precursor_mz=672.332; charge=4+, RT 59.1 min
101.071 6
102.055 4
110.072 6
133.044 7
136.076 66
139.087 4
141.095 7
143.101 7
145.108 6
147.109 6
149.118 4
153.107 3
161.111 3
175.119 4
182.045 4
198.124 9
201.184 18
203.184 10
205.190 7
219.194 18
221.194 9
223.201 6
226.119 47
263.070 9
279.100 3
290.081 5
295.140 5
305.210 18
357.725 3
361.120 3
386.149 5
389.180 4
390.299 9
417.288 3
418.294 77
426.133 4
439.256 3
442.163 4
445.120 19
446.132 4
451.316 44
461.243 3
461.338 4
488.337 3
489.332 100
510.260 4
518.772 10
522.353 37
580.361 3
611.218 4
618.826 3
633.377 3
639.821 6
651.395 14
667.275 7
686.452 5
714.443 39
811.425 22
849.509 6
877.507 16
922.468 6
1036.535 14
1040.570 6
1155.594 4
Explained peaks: y1+ +K[iTRAQ8plex] (451.316); y2+ +A (522.353); y3+ +E (651.395); y4+ +C[Carbamidomethyl] (811.425); y6+ +PQ (1036.535); y6++ (518.772); b1+ +[iTRAQ8plex]-I (418.294); b2+ +A (489.332); b4+ +PQ (714.443); b5+ +Y (877.507); b6+ +Y (1040.570); b7+ +D (1155.594); y3-H2O+ (633.377); y5-H2O++ (461.243); y6-NH3++ (510.260); a1+ (390.299); a2+ (461.338); a4+ (686.452); a5+ (849.509); internal-PQ-CO (198.124); internal-PQ (226.119); internal-DM[Oxidation] (263.070); internal-YD (279.100); internal-C[Carbamidomethyl]E (290.081); internal-C[Carbamidomethyl]EA (361.120); internal-PQC[Carbamidomethyl] (386.149); internal-PQY (389.180); internal-YDM[Oxidation] (426.133); internal-YYD (442.163); internal-PQYYD (667.275); imm. Q (101.071); imm. E (102.055); imm. C(cam) (133.044); imm. Y (136.076); tag ion (305.210)
Top candidate: [iTRAQ8plex]-IAPQYYDM[Oxidation]SNFPQC[Carbamidomethyl]EAK[iTRAQ8plex], probability 99%
Formula: C105[13C]14H180N28[15N]2O36S2; Calculated monoisotopic mass: 2685.3028 Da; Intensity explained: 77%; Bonds covered: 11 of 16; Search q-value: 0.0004; Protein match: RNA helicase (Dhx15, D3ZD97)

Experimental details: Biological source: Rattus rattus. Sample details: material: INS-1E insulinoma cells; strain: INS-1E. The enzyme used for digestion was trypsin. Data were collected with HCD fragmentation on LTQ Orbitrap Velos.